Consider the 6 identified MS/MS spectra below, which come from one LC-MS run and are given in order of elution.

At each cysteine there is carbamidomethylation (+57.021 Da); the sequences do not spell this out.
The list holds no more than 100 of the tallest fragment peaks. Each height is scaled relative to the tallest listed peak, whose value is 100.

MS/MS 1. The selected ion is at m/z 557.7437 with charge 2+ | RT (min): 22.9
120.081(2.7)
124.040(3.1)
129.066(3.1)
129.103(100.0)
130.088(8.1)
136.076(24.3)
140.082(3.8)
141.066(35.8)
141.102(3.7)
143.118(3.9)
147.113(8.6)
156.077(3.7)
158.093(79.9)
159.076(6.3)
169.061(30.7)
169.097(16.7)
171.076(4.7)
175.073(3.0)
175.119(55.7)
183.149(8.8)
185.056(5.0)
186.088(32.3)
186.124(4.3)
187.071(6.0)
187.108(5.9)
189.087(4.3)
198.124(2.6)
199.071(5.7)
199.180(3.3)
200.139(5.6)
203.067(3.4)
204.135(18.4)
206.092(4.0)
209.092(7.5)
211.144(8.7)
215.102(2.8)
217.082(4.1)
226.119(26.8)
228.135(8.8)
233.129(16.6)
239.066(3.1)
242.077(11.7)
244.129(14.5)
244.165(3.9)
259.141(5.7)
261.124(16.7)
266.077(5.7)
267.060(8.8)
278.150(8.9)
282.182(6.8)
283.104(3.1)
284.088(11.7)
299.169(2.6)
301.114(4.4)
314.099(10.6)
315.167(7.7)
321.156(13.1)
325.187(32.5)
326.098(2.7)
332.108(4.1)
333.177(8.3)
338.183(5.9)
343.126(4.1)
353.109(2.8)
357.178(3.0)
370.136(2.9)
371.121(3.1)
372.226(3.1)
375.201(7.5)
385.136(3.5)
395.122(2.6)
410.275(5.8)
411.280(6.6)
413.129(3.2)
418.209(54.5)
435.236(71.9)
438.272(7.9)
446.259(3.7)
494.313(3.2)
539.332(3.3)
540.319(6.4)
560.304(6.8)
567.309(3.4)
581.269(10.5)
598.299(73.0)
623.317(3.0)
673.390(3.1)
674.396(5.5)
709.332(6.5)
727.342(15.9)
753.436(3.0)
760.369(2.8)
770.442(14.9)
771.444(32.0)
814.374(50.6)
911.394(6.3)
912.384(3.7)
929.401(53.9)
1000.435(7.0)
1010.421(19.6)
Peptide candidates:
1. NADSEYPYR [confident]
Peak annotations: 175.119 is y1+ | 338.183 is y2+ | 435.236 is y3+ | 598.299 is y4+ | 727.342 is y5+ | 814.374 is y6+ | 929.401 is y7+ | 1000.435 is y8+ | 186.088 is b2+ | 301.114 is b3+ | 321.156 is y2-NH3+ | 418.209 is y3-NH3+ | 581.269 is y4-NH3+ | 709.332 is y5-H2O+ | 911.394 is y7-H2O+ | 169.061 is b2-NH3+ | 283.104 is b3-H2O+ | 284.088 is b3-NH3+ | 370.136 is b4-H2O+ | 371.121 is b4-NH3+ | 158.093 is a2+ | 159.076 is int. AD-CO | 175.073 is int. DS-CO | 185.056 is int. DS-H2O | 187.071 is int. AD | 189.087 is int. SE-CO | 199.071 is int. SE-H2O | 203.067 is int. DS | 217.082 is int. SE | 233.129 is int. YP-CO | 261.124 is int. YP | 314.099 is int. DSE-H2O | 332.108 is int. DSE | 136.076 is imm Y
Probably co-isolated: VDKPLNIEGK (2+, m/z 556.82): 147.113 is y1+ | 204.135 is y2+ | 215.102 is b2+ | 333.177 is y3+ | 446.259 is y4+ | 560.304 is y5+ | 673.390 is y6+ | 770.442 is y7+

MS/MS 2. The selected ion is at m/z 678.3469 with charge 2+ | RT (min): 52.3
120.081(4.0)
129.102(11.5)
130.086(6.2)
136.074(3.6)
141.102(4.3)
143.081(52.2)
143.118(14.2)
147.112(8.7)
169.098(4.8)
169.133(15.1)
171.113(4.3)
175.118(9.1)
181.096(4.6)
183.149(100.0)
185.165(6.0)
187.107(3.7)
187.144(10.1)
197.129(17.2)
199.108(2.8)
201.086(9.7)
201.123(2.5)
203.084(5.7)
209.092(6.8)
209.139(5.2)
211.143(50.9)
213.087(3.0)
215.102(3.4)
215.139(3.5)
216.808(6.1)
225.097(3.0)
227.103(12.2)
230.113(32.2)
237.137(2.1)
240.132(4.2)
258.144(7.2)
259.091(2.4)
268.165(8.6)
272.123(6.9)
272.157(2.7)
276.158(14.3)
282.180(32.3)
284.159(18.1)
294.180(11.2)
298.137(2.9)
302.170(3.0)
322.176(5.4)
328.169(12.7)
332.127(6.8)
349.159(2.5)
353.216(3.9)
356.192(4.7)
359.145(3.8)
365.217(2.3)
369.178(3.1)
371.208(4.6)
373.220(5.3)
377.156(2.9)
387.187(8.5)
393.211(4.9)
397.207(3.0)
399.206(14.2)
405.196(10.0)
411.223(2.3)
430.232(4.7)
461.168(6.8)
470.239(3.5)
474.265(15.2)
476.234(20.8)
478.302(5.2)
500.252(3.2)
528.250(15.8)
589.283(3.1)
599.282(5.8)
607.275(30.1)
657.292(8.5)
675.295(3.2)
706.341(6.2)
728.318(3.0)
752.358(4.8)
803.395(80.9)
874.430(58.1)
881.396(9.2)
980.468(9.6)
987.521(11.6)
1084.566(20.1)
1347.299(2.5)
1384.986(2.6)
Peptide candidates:
1. AAEPIAPVMAEEK [confident]
Peak annotations: 147.112 is y1+ | 276.158 is y2+ | 405.196 is y3+ | 476.234 is y4+ | 607.275 is y5+ | 706.341 is y6+ | 803.395 is y7+ | 874.430 is y8+ | 987.521 is y9+ | 1084.566 is y10+ | 143.081 is b2+ | 272.123 is b3+ | 369.178 is b4+ | 129.102 is y1-H2O+ | 130.086 is y1-NH3+ | 258.144 is y2-H2O+ | 387.187 is y3-H2O+ | 268.165 is int. APV | 282.180 is int. PIA | 298.137 is int. AEP | 328.169 is int. PVM | 332.127 is int. MAE | 399.206 is int. APVM | 411.223 is int. AEPI | 461.168 is int. MAEE | 478.302 is int. PIAPV | 528.250 is int. PVMAE | 657.292 is int. PVMAEE

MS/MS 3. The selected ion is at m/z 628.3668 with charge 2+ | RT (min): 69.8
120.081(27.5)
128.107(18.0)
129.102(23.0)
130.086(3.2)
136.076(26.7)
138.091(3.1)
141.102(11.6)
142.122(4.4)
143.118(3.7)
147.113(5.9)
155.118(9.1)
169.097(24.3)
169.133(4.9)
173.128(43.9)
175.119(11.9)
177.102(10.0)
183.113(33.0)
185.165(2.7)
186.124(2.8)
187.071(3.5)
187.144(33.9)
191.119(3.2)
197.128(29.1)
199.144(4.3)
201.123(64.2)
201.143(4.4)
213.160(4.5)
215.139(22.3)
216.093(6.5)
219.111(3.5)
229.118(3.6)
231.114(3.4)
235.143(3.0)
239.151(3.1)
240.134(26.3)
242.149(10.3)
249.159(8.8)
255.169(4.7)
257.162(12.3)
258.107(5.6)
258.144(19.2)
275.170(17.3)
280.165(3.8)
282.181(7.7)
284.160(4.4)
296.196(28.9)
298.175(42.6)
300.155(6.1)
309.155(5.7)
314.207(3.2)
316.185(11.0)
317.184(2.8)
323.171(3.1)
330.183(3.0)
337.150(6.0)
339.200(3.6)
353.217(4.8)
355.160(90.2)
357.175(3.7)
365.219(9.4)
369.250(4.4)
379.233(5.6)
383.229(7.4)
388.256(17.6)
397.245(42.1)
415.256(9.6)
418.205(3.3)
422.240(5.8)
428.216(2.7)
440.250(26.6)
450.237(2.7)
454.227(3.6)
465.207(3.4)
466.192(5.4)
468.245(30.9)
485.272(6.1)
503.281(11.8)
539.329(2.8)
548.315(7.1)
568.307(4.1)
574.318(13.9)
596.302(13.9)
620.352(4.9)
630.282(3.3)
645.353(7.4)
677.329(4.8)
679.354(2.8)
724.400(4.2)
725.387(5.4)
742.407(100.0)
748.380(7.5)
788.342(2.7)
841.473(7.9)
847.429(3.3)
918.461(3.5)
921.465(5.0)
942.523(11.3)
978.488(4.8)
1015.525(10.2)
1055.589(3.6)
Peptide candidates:
1. VTITVPAADIQK [confident]
Peak annotations: 147.113 is y1+ | 275.170 is y2+ | 388.256 is y3+ | 503.281 is y4+ | 574.318 is y5+ | 645.353 is y6+ | 742.407 is y7+ | 841.473 is y8+ | 942.523 is y9+ | 201.123 is b2+ | 314.207 is b3+ | 415.256 is b4+ | 129.102 is y1-H2O+ | 130.086 is y1-NH3+ | 257.162 is y2-H2O+ | 258.144 is y2-NH3+ | 485.272 is y4-H2O+ | 724.400 is y7-H2O+ | 725.387 is y7-NH3+ | 183.113 is b2-H2O+ | 296.196 is b3-H2O+ | 397.245 is b4-H2O+ | 173.128 is a2+ | 240.134 is int. PAA | 258.107 is int. AAD | 280.165 is int. TVP-H2O | 298.175 is int. TVP | 300.155 is int. ADI | 316.185 is int. TIT | 339.200 is int. VPAA | 355.160 is int. PAAD | 357.175 is int. DIQ | 428.216 is int. ADIQ | 468.245 is int. PAADI | 596.302 is int. PAADIQ

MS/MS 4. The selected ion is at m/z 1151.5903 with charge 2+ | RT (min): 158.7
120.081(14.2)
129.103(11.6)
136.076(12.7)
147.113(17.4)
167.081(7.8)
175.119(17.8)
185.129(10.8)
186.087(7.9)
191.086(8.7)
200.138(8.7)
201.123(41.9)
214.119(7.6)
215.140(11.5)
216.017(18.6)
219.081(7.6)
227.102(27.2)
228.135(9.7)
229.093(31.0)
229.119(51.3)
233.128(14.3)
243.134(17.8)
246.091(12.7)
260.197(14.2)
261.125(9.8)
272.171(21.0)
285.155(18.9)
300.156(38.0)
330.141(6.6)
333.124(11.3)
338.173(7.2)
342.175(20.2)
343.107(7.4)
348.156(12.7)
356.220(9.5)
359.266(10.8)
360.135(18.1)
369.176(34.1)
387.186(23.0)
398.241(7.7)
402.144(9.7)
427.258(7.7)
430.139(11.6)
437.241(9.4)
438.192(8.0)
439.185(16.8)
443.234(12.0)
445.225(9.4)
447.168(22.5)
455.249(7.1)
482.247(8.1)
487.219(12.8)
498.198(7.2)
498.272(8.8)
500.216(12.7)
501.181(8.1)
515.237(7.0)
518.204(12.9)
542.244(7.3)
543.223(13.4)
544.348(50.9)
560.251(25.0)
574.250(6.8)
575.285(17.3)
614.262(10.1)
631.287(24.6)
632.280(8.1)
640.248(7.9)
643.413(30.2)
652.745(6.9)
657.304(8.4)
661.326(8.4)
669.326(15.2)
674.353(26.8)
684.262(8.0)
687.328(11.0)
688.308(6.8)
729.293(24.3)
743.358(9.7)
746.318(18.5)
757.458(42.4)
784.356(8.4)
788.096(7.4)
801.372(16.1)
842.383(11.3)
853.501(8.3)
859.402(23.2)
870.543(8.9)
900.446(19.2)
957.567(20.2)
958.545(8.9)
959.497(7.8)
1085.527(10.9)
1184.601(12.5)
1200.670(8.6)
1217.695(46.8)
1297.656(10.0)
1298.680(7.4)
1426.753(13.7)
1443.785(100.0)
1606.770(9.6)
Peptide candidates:
1. DLASMNNIPEPYSLNVGQVLK [confident]
Peak annotations: 147.113 is y1+ | 260.197 is y2+ | 359.266 is y3+ | 544.348 is y5+ | 643.413 is y6+ | 757.458 is y7+ | 870.543 is y8+ | 957.567 is y9+ | 1217.695 is y11+ | 1443.785 is y13+ | 229.119 is b2+ | 300.156 is b3+ | 387.186 is b4+ | 632.280 is b6+ | 746.318 is b7+ | 859.402 is b8+ | 129.103 is y1-H2O+ | 1200.670 is y11-NH3+ | 1426.753 is y13-NH3+ | 369.176 is b4-H2O+ | 500.216 is b5-H2O+ | 614.262 is b6-H2O+ | 729.293 is b7-NH3+ | 842.383 is b8-NH3+ | 201.123 is a2+ | 185.129 is int. LA | 186.087 is int. GQ | 191.086 is int. SM-CO | 200.138 is int. NI-CO | 214.119 is int. NV | 219.081 is int. SM | 227.102 is int. PE | 228.135 is int. NI | 229.093 is int. NN | 233.128 is int. PY-CO | 246.091 is int. MN | 261.125 is int. PY | 285.155 is int. VGQ | 333.124 is int. SMN | 342.175 is int. NNI | 348.156 is int. PYS | 360.135 is int. MNN | 398.241 is int. GQVL | 437.241 is int. IPEP | 447.168 is int. SMNN | 487.219 is int. PEPY | 574.250 is int. PEPYS | 575.285 is int. PYSLN | 674.353 is int. PYSLNV | 136.076 is imm Y

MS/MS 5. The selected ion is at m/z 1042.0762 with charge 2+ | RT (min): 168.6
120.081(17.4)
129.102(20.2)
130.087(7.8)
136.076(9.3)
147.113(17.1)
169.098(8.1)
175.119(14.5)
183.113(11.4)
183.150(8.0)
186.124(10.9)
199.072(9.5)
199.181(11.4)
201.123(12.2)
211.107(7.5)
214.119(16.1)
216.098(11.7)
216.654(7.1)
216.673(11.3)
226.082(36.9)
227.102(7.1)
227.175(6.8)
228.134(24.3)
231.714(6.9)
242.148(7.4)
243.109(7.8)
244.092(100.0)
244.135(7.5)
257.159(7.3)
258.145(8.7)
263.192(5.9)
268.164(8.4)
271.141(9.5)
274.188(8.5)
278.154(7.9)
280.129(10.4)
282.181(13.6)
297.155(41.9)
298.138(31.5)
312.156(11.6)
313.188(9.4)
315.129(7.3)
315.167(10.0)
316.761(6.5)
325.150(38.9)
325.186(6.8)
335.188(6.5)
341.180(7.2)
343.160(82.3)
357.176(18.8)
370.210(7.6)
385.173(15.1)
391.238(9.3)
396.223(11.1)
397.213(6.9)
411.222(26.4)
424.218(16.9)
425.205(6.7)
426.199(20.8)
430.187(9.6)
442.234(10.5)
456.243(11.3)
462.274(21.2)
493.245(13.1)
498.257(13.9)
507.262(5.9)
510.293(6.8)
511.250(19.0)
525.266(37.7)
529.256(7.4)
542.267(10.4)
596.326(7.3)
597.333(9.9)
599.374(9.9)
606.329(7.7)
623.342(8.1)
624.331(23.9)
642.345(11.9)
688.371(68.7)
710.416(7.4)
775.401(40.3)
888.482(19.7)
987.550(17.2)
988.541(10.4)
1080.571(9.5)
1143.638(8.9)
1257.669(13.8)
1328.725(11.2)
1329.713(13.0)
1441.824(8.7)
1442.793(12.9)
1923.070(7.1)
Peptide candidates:
1. ENVVSIIANGVVLSPEALMK [confident]
Peak annotations: 147.113 is y1+ | 278.154 is y2+ | 391.238 is y3+ | 462.274 is y4+ | 688.371 is y6+ | 775.401 is y7+ | 888.482 is y8+ | 987.550 is y9+ | 1143.638 is y11+ | 1257.669 is y12+ | 1328.725 is y13+ | 1441.824 is y14+ | 244.092 is b2+ | 343.160 is b3+ | 442.234 is b4+ | 529.256 is b5+ | 642.345 is b6+ | 129.102 is y1-H2O+ | 130.087 is y1-NH3+ | 226.082 is b2-H2O+ | 325.150 is b3-H2O+ | 424.218 is b4-H2O+ | 425.205 is b4-NH3+ | 511.250 is b5-H2O+ | 624.331 is b6-H2O+ | 216.098 is a2+ | 315.167 is a3+ | 183.113 is int. SI-H2O | 186.124 is int. NV-CO | 199.181 is int. II-CO | 201.123 is int. SI | 214.119 is int. NV | 227.102 is int. PE | 227.175 is int. II | 243.109 is int. ANG | 271.141 is int. NGV | 280.129 is int. PEA-H2O | 298.138 is int. PEA | 313.188 is int. NVV | 370.210 is int. NGVV | 385.173 is int. SPEA | 411.222 is int. PEAL | 542.267 is int. PEALM

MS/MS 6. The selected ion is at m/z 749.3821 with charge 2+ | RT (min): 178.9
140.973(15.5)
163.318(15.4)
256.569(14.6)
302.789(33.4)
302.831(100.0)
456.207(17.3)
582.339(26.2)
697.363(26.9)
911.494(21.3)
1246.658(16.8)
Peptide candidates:
1. QTVEETLDFFLR [fairly confident]
Peak annotations: 582.339 is y4+ | 697.363 is y5+ | 911.494 is y7+

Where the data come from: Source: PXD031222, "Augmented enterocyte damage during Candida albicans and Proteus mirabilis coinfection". Species in the dataset: Candida albicans and Proteus mirabilis HI4320. Digestion: trypsin. MS instrument: Q Exactive HF.